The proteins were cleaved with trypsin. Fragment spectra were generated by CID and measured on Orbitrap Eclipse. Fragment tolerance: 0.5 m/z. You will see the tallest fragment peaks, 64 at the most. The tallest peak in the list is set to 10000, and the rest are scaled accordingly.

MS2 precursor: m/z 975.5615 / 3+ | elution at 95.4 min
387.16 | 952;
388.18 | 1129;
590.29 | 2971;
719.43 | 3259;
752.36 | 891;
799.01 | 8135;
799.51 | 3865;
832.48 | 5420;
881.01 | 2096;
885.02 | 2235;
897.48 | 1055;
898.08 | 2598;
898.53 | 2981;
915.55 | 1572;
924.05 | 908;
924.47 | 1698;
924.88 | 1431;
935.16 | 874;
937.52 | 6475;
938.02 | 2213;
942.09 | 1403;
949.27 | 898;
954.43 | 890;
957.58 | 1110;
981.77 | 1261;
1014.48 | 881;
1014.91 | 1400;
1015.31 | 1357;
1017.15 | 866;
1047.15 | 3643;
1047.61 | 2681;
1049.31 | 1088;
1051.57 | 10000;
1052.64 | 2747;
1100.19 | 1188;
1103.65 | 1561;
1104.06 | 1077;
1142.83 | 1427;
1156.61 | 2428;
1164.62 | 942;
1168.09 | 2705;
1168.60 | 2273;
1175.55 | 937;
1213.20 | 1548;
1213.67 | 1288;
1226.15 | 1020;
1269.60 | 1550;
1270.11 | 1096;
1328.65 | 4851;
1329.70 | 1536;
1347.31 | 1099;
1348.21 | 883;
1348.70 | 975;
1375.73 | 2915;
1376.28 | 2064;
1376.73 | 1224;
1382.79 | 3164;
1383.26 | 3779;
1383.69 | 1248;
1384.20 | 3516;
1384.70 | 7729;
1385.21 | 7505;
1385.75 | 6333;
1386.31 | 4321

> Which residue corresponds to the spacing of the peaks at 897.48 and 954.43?
The interval measures 56.95 and matches glycine (G), residue mass 57.02.

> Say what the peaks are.
| m/z | ion |
|---|---|
| 387.16 | y(3) +PDR |
| 897.48 | y(9) |
| 954.43 | y(10) +G |
| 1051.57 | y(11) +P |
| 1164.62 | y(12) +L |
| 799.01 | y(13)^2 +K(+304.21) |
| 885.02 | y(15)^2 +GD |
| 1047.15 | y(19)^2 |
| 1103.65 | y(20)^2 +L |
| 1168.09 | y(21)^2 +E |
| 1226.15 | y(22)^2 +D |
| 590.29 | b(3) +(+304.21)-GLD |
| 719.43 | b(4) +E |
| 832.48 | b(5) +L |
| 1213.67 | b(10) |
| 1328.65 | b(11) +D |
| 881.01 | b(12)^2 +K(+304.21) |
| 937.52 | b(13)^2 +L |
| 1014.48 | b(15)^2 +PG |
| 1213.20 | b(20)^2 |
| 1269.60 | b(21)^2 +L |
| 1375.73 | b(23)^2 +PD |
| 1156.61 | b(9) or b(19)^2 |
| 1052.64 | y(11) isotope |
| 1329.70 | b(11) isotope |

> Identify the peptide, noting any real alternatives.
#1 (+304.21)-GLDELPGGIGDK(+304.21)LPGGIGGLLPDR (99%)

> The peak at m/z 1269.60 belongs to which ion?
The ion at m/z 1269.60 is b(21)^2, corresponding to the first 21 residues (GLDELPGGIGDKLPGGIGGLL), charge 2+.